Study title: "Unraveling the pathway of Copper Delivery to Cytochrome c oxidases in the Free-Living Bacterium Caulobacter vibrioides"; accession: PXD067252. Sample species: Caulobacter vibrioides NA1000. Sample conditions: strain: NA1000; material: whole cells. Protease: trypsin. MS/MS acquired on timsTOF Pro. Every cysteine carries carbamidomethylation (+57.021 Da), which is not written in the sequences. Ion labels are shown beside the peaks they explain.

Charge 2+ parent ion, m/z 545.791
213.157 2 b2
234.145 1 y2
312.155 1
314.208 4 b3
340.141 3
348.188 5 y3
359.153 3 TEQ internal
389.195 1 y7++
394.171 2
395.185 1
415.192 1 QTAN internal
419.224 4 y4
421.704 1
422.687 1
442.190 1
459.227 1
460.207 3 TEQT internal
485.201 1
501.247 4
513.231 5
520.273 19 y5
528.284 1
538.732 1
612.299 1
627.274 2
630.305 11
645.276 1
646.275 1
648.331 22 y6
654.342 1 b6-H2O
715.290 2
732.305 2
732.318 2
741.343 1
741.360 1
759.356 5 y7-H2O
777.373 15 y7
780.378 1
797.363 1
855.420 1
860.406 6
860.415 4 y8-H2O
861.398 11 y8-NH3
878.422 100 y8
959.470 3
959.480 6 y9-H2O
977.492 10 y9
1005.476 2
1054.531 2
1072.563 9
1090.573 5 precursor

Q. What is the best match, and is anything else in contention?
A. IVTEQTANSK (99%)

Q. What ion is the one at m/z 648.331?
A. The peak at m/z 648.331 is assigned to y6, which represents the last 6 residues (QTANSK), charge 1+.

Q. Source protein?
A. Inositol ABC transporter, periplasmic inositol-binding protein IbpA (ibpA, A0A0H3C834), residues 195 to 204.

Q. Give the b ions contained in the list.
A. b2 and b3.